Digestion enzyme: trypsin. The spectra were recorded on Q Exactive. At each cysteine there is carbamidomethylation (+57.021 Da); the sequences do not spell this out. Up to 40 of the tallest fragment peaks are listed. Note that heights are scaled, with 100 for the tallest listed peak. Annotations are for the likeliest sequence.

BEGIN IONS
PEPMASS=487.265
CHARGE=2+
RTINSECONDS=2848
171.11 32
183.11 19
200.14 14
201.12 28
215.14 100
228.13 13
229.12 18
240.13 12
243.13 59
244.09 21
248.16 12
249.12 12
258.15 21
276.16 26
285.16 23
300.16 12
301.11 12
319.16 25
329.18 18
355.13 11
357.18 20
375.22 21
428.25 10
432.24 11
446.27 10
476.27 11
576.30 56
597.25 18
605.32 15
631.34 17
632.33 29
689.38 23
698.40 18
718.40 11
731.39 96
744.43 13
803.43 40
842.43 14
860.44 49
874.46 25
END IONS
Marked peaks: 171.11 b2; 240.13 internal-LGS-H2O; 258.15 internal-LGS; 285.16 b3; 319.16 y3; 432.24 y4; 576.30 y6; 689.38 y7; 803.43 y8; 874.46 y9
Likeliest peptide: VANLGSLGDK
P(correct): 90%
Mods: none | Elemental formula: C41H72N12O15 | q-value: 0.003 | Order not shown by the fragments: G5-S6, G8-K10